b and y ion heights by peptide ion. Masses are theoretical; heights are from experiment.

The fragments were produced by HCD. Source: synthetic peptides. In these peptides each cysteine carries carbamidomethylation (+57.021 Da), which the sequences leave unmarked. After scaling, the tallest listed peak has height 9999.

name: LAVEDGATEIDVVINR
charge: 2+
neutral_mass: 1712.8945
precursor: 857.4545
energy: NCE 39
x: [175.1190, 185.1284, 284.1969, 289.1619, 402.2459, 501.3144, 600.3828, 715.4097, 828.4938, 957.5364, 1058.5841, 1129.6212, 1186.6426, 1301.6696, 1430.7122, 1529.7805]
y: [3601, 9398, 1200, 1999, 2500, 2800, 9999, 3300, 3401, 2400, 3999, 1200, 3999, 2600, 1400, 200]
annotation: ["y1", "b2", "b3", "y2", "y3", "y4", "y5", "y6", "y7", "y8", "y9", "y10", "y11", "y12", "y13", "y14"]

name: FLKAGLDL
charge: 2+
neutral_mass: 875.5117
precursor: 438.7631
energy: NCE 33
x: [132.1019, 247.1288, 261.1598, 360.2129, 373.2158, 417.2344, 460.2918, 488.2715, 517.3133, 616.3665, 630.3973, 729.4505, 745.4243]
y: [7201, 4799, 1400, 200, 400, 200, 1800, 800, 1400, 9999, 1500, 2800, 1999]
annotation: ["y1", "y2", "b2", "y3", "b7^2", "y4", "b4", "y5", "b5", "y6", "b6", "y7", "b7"]

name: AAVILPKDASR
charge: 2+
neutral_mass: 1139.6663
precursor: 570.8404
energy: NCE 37
x: [143.0815, 175.1190, 242.1499, 262.1510, 288.6586, 333.1881, 337.1850, 355.2340, 393.7271, 448.2150, 450.2691, 499.8033, 535.3218, 576.3100, 673.3628, 786.4468, 899.5309, 998.5993]
y: [800, 600, 5297, 100, 100, 2099, 1800, 1500, 700, 700, 200, 200, 100, 600, 9999, 3601, 2199, 400]
annotation: ["b2", "y1", "b3", "y2", "y5^2", "y3", "y6^2", "b4", "y7^2", "y4", "y8^2", "y9^2", "y10^2", "y5", "y6", "y7", "y8", "y9"]

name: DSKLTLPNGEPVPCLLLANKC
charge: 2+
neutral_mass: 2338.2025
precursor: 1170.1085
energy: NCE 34
x: [179.0485, 203.0663, 307.1435, 331.1612, 421.1864, 444.2453, 492.2235, 545.2930, 605.3076, 658.3770, 707.3651, 718.3916, 755.4298, 831.4757, 841.4236, 869.4727, 1055.5367, 1088.5591, 1112.5951, 1152.5895, 1251.6580, 1284.6803, 1470.7444, 1681.8400]
y: [1809, 532, 5849, 4043, 5532, 8510, 5746, 9574, 4892, 9999, 851, 2234, 638, 851, 1170, 425, 1277, 9042, 319, 319, 2446, 3086, 319, 745]
annotation: ["y1", "b2", "y2", "b3", "y3", "b4", "y4", "b5", "y5", "b6", "y12^2", "y6", "b7", "y7", "y15^2", "b8", "b10", "y9", "y20^2", "b11", "b12", "y11", "y13", "y15"]

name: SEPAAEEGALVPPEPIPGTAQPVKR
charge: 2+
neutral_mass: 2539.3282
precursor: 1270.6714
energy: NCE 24
x: [743.9225, 842.3527, 953.5527, 955.4367, 1054.5051, 1162.6340, 1163.6896, 1486.8376, 1585.9060]
y: [1153, 1153, 769, 2307, 5385, 769, 769, 9999, 769]
annotation: ["y14^2", "b9", "y9", "b10", "b11", "y23^2", "y11", "y14", "y15"]

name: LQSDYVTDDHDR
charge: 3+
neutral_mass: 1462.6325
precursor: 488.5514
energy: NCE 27
x: [175.1190, 214.1060, 242.1499, 271.6195, 290.1459, 329.1330, 379.6568, 427.2048, 429.1910, 444.2089, 510.7227, 542.2318, 568.2361, 607.2722, 611.7522, 657.2587, 675.7815, 706.3406, 758.3064, 857.3748, 1020.4381]
y: [1400, 300, 3899, 900, 800, 500, 1899, 2700, 1100, 400, 1899, 3300, 600, 1000, 6201, 3300, 800, 400, 9999, 2600, 500]
annotation: ["y1", "y3^2", "b2", "y4^2", "y2", "y5^2", "y6^2", "y3", "y7^2", "b4", "y8^2", "y4", "y9^2", "b5", "y10^2", "y5", "y11^2", "b6", "y6", "y7", "y8"]

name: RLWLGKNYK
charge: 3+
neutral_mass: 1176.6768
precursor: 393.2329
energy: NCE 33
x: [147.1128, 228.6395, 270.1924, 305.1714, 310.1761, 361.7134, 424.2191, 434.7612, 456.2718, 516.2929, 552.3140, 569.3558, 609.3355, 626.3773, 722.4196, 754.4722, 868.5152]
y: [3899, 900, 4399, 400, 1800, 200, 3000, 800, 9999, 300, 1100, 1000, 5097, 1500, 800, 1000, 200]
annotation: ["y1", "b3^2", "b2", "y5^2", "y2", "y6^2", "y3", "b7^2", "b3", "b8^2", "y4", "b4", "y5", "b5", "y6", "b6", "b7"]

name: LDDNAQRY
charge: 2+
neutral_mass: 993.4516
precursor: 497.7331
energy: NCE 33
x: [182.0812, 229.1183, 338.1823, 344.1452, 466.2408, 529.2253, 537.2780, 651.3209, 766.3478, 813.3849, 881.3748]
y: [2300, 2600, 1500, 700, 2400, 200, 3601, 5200, 8900, 200, 9999]
annotation: ["y1", "b2", "y2", "b3", "y3", "b5", "y4", "y5", "y6", "b7", "y7"]

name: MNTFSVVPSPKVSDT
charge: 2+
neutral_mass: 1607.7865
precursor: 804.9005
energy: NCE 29
x: [120.0655, 235.0925, 246.0907, 347.1384, 494.2068, 581.2388, 646.3406, 680.3073, 733.3727, 745.3714, 779.3756, 830.4254, 929.4938, 1028.5623, 1115.5942, 1262.6627, 1287.6765, 1363.7103, 1374.7086]
y: [300, 300, 1800, 1999, 200, 200, 3899, 500, 1000, 400, 300, 9999, 3701, 800, 2099, 800, 200, 500, 200]
annotation: ["y1", "y2", "b2", "b3", "b4", "b5", "y6", "b6", "y7", "b14^2", "b7", "y8", "y9", "y10", "y11", "y12", "b12", "y13", "b13"]

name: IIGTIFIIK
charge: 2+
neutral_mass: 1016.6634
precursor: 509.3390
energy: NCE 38
x: [147.1128, 227.1754, 260.1969, 284.1969, 373.2809, 385.2445, 520.3494, 633.4334, 645.3970, 734.4811, 791.5026, 904.5866]
y: [4196, 3457, 6171, 617, 3579, 1111, 4074, 1111, 987, 494, 9999, 2221]
annotation: ["y1", "b2", "y2", "b3", "y3", "b4", "y4", "y5", "b6", "y6", "y7", "y8"]

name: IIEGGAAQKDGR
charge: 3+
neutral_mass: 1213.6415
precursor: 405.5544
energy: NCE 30
x: [175.1190, 227.1754, 232.1404, 302.1641, 337.6826, 347.1674, 373.2012, 401.7119, 430.2227, 475.2623, 492.2614, 494.7440, 551.2860, 603.3209, 674.3580, 745.3951, 802.4166, 859.4380, 988.4807]
y: [700, 2099, 9999, 300, 1700, 3100, 1300, 2300, 7402, 4499, 100, 8900, 2600, 4299, 4699, 1000, 1100, 3999, 900]
annotation: ["y1", "b2", "y2", "y5^2", "y6^2", "y3", "y7^2", "y8^2", "y9^2", "y4", "b10^2", "y10^2", "y11^2", "y5", "y6", "y7", "y8", "y9", "y10"]

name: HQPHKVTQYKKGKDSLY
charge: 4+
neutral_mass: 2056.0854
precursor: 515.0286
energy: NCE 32
x: [182.0812, 266.1248, 295.1652, 314.6693, 364.2036, 405.7214, 414.7274, 459.2580, 469.7689, 478.7567, 559.3057, 560.2883, 588.3164, 615.3299, 624.3358, 626.0111, 628.3314, 665.8537, 682.3406, 715.3879, 810.4356]
y: [9999, 3610, 833, 2500, 1111, 1111, 833, 1389, 2778, 833, 555, 1389, 833, 278, 833, 3332, 833, 1666, 1944, 2221, 2221]
annotation: ["y1", "b2", "y2", "b5^2", "b6^2", "y7^2", "b7^2", "b11^3", "y8^2", "b8^2", "b14^3", "b9^2", "b15^3", "y10^2", "b10^2", "b16^3", "b5", "y11^2", "y6", "y12^2", "y7"]